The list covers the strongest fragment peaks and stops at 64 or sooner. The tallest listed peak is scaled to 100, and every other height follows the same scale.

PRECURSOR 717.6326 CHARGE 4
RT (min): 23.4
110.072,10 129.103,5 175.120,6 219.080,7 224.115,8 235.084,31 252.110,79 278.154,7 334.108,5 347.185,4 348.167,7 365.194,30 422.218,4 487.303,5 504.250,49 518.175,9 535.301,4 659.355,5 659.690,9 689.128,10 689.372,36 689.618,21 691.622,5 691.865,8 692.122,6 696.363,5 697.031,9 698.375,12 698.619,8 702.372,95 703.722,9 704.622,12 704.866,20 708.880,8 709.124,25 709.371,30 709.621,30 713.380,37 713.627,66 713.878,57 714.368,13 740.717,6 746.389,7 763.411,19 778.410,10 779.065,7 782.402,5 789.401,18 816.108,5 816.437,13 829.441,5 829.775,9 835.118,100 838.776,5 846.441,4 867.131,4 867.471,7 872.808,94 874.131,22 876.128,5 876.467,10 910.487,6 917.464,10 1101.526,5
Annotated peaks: 110.072 (imm H), 175.120 (y1), 224.115 (a2), 235.084 (b2-NH3), 252.110 (b2), 347.185 (b3-H2O), 348.167 (b3-NH3), 365.194 (b3), 422.218 (b4), 487.303 (y4), 535.301 (b5), 659.355 (y17^3), 659.690 (y17^3 M+1), 696.363 (y11-H2O^2), 702.372 (y18^3), 713.380 (prec-NH3^4), 713.627 (prec-NH3^4 M+1), 713.878 (prec-NH3^4 M+2), 740.717 (y19^3), 746.389 (b7-NH3), 763.411 (b7), 778.410 (y20^3), 782.402 (y13^2), 816.108 (y21^3), 816.437 (y21^3 M+1), 835.118 (y22^3), 846.441 (y7), 872.808 (y23^3), 910.487 (y16^2)
Top candidate: NHLGLIDERAGKGPIYMRTEEAIQR (confidence 0.99)
Molecular formula: C123H203N39O38S
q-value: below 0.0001

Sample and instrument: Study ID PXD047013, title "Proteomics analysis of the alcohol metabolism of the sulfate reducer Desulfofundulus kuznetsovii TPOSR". Sample organism: Desulfofundulus sp. TPOSR. Sample conditions: strain: TPOSR (DSM 110707); genome: GCF_011393055.1; material: cells; treatment: lactate (20 mM) as electron donor; time: mid-exponential phase. Enzymatic digestion was performed using trypsin. Spectra were acquired by HCD fragmentation; the instrument was Orbitrap Exploris 480.